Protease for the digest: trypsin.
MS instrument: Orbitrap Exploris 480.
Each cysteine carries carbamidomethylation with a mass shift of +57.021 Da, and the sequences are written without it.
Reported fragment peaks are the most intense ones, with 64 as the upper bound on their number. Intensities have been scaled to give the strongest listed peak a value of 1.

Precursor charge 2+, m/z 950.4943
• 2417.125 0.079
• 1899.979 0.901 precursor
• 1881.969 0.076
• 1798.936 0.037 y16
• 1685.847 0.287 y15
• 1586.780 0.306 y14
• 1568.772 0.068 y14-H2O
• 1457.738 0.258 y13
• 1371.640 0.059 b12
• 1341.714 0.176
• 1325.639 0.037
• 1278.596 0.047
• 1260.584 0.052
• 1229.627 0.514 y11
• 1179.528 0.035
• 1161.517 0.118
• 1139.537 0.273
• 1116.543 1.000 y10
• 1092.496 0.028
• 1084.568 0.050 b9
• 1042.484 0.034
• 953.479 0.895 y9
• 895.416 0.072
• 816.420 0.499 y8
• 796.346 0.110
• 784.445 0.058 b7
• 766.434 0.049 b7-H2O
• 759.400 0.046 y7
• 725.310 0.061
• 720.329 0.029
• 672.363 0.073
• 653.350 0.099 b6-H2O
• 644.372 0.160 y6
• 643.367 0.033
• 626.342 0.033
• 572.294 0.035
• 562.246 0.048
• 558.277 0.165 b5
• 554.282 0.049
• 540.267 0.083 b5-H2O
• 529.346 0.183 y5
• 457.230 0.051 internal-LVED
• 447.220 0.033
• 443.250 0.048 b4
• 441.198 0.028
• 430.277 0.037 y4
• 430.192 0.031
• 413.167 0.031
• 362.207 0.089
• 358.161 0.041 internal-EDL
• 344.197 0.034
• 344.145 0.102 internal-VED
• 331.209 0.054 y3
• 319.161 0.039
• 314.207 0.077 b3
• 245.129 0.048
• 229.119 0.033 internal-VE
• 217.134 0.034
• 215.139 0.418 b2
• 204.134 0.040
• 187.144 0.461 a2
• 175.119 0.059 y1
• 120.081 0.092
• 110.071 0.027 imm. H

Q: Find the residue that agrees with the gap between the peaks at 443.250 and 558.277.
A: The gap amounts to 115.027; the matching residue is aspartate (D) at residue mass 115.027.

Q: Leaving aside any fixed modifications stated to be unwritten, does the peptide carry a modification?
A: No, none.

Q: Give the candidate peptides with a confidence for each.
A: TLVEDLLYHGDDVVGVR
Confidence in the match: 0.99
Alternatives: n/a

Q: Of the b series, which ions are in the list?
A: b2, b3, b4, b5, b7, b9 and b12.

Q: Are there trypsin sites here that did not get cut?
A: No.

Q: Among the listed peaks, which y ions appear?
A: y1, y3, y4, y5, y6, y7, y8, y9, y10, y11, y13, y14, y15 and y16.